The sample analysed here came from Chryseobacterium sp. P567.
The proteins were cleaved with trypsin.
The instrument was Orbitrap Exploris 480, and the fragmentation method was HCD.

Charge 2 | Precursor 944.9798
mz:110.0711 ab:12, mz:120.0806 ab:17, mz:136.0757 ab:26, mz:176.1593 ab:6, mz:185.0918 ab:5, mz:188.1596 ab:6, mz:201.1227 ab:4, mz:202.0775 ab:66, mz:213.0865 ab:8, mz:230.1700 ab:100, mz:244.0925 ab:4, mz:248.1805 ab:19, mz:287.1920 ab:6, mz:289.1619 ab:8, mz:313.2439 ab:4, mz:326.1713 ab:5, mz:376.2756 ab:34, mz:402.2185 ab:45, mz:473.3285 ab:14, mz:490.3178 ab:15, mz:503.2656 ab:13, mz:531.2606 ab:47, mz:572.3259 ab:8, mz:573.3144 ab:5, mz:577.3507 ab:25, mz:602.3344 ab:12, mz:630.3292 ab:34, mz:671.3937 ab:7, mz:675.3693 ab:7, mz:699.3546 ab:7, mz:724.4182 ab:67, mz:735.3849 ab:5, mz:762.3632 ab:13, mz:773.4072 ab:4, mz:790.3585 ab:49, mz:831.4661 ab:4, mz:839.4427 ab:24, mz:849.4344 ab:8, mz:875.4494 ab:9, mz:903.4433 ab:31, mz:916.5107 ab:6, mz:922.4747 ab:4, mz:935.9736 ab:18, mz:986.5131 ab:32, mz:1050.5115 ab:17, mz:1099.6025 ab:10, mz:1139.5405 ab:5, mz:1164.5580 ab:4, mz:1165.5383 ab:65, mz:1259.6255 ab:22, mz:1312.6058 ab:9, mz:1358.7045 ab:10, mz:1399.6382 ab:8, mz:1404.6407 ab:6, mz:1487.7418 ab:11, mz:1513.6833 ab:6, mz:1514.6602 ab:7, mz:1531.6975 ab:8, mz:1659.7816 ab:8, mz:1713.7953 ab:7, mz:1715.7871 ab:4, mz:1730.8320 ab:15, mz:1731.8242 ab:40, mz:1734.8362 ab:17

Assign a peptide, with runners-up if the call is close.
(tmt)-GDEVC(cam)IFDFSNK(tmt) - very high

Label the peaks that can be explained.
| m/z | ion |
|---|---|
| 120.0806 | imm(F) |
| 230.1700 | intact tag |
| 287.1920 | b(1) |
| 376.2756 | y(1) |
| 402.2185 | b(2) |
| 490.3178 | y(2) |
| 503.2656 | a(3) |
| 531.2606 | b(3) |
| 577.3507 | y(3) |
| 602.3344 | a(4) |
| 630.3292 | b(4) |
| 724.4182 | y(4) |
| 762.3632 | a(5) |
| 790.3585 | b(5) |
| 839.4427 | y(5) |
| 875.4494 | a(6) |
| 903.4433 | b(6) |
| 935.9736 | prec-H2O 2+ |
| 986.5131 | y(6) |
| 1050.5115 | b(7) |
| 1099.6025 | y(7) |
| 1165.5383 | b(8) |
| 1259.6255 | y(8) |
| 1312.6058 | b(9) |
| 1358.7045 | y(9) |
| 1399.6382 | b(10) |
| 1487.7418 | y(10) |
| 1513.6833 | b(11) |

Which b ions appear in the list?
b1, b2, b3, b4, b5, b6, b7, b8, b9, b10 and b11.